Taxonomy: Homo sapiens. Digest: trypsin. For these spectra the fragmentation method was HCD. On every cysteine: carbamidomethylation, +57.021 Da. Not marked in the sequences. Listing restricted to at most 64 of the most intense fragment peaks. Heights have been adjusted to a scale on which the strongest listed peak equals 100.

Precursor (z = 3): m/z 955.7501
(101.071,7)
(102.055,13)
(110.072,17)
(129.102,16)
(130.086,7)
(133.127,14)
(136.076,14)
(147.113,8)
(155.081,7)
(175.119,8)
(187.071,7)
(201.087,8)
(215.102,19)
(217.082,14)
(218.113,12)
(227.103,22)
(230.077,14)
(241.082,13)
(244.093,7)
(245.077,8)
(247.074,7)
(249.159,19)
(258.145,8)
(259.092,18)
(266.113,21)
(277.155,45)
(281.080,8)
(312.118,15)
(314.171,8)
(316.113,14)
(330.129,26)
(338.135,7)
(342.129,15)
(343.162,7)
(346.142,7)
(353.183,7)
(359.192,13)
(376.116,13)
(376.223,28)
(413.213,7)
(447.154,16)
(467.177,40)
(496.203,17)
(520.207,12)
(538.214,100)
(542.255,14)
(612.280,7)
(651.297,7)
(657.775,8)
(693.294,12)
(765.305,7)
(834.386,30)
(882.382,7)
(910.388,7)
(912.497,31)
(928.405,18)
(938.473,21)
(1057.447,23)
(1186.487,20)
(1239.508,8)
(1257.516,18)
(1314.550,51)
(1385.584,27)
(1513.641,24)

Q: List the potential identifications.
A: EGPGPEDTVQDNLGAAGAEEEQEEHQ(deam)K
Posterior probability: 0.99
Alternative assignments: none

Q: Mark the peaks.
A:
1314.550	y(11)
1385.584	y(12)
330.129	internal AEE
1513.641	y(14)
1057.447	y(8)
266.113	b(3)-18
1186.487	y(9)
928.405	y(7)
1257.516	y(10)
110.072	Imm-H
496.203	internal PGPED
129.102	y(1)-18
312.118	internal AEE-18
342.129	internal PED
542.255	y(4)
102.055	a(1)
693.294	y(12)^2+
657.775	y(11)^2+
147.113	y(1)
258.145	y(2)-18
1239.508	b(12)
130.086	y(1)-17
765.305	b(8)-18
413.213	y(3)
343.162	internal VQD
882.382	b(9)
910.388	y(7)-18
187.071	b(2)
101.071	Imm-Q

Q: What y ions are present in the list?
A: y1, y3, y4, y7, y8, y9, y10, y11, y12 and y14.

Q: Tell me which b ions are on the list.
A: b2, b9 and b12.